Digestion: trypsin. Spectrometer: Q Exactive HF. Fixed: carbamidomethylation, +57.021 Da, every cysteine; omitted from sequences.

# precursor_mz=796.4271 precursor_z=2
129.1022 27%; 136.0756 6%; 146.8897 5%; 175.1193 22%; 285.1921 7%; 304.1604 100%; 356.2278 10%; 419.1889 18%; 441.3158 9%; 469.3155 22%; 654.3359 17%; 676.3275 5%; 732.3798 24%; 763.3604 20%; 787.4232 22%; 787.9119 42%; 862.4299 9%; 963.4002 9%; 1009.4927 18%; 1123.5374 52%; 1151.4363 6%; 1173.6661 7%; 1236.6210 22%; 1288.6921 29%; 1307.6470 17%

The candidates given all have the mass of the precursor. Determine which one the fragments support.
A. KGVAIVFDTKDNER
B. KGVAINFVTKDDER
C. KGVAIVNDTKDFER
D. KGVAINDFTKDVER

Result: B, KGVAINFVTKDDER. Matches (b and y ions) = 11 for A, 16 for B, 11 for C and 12 for D.

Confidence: secure
Fragment assignments: 175.1193 [y1]; 285.1921 [b3]; 304.1604 [y2]; 356.2278 [b4]; 419.1889 [y3]; 441.3158 [a5]; 469.3155 [b5]; 654.3359 [y11++]; 732.3798 [y13++]; 763.3604 [y6]; 787.4232 [prec-H2O++]; 787.9119 [prec-NH3++]; 862.4299 [y7]; 1009.4927 [y8]; 1123.5374 [y9]; 1173.6661 [b11]; 1236.6210 [y10]; 1288.6921 [b12]; 1307.6470 [y11]